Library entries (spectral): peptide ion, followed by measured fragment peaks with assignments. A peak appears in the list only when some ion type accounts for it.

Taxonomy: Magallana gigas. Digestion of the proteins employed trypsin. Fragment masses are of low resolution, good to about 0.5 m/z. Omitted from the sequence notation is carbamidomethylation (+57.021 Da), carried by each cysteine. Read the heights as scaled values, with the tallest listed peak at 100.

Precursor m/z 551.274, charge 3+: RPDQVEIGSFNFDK
298.6 7 b5++
363.3 50 b6++
379.3 9 y6++
407.8 14 y7++
419.9 100 b7++
448.4 57 b8++
464.4 39 y8++
491.8 22 b9++
497.3 20 b4+
498.2 6 b4+ iso1
523.3 8 y4+
528.7 13 y9++
596.3 25 b5+
597.5 11 b5+ iso1
622.4 7 b11++
670.4 17 y5+
725.4 59 b6+
726.3 21 b6+ iso1
753.6 19 b13++
757.4 28 y6+
758.4 9 y6+ iso1
814.4 55 y7+
815.4 16 y7+ iso1
838.5 9 b7+
927.5 19 y8+
928.4 7 y8+ iso1
Chance of being right: 0.99

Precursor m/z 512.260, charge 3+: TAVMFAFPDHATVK
173.2 5 b2+
272.3 3 b3+
493.4 8 y9++
567.0 22 y10++
632.5 46 y11++
682.1 100 y12++
767.5 4 y7+
Chance of being right: 0.99

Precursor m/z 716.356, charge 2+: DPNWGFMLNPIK
327.2 7 b3+
357.3 13 y3+
471.3 19 y4+
485.3 15 a4+
513.2 25 b4+
570.2 10 b5+
584.4 12 y5+
610.4 10 y10++
659.0 20 y11++
697.5 6 y6-H2O+
707.1 31 prec-H2O++
848.3 10 b7+
862.5 17 y7+
919.5 100 y8+
920.5 21 y8+ iso1
943.5 6 b8-H2O+
944.5 6 b8-NH3+
961.4 21 b8+
962.5 7 b8+ iso1
1058.5 5 b9-NH3+
1075.5 12 b9+
1105.6 20 y9+
1106.6 8 y9+ iso1
1219.6 5 y10+
1285.6 6 b11+
Chance of being right: 0.99

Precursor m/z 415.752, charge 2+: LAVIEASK
157.1 11 a2+
185.1 25 b2+
284.2 8 b3+
323.8 8 y6++
397.3 8 b4+
406.6 9 prec-H2O++
434.3 7 y4+
435.4 1 y4+ iso1
547.3 27 y5+
548.3 4 y5+ iso1
646.4 100 y6+
647.5 15 y6+ iso1
717.4 8 y7+
718.4 3 y7+ iso1
Chance of being right: 0.98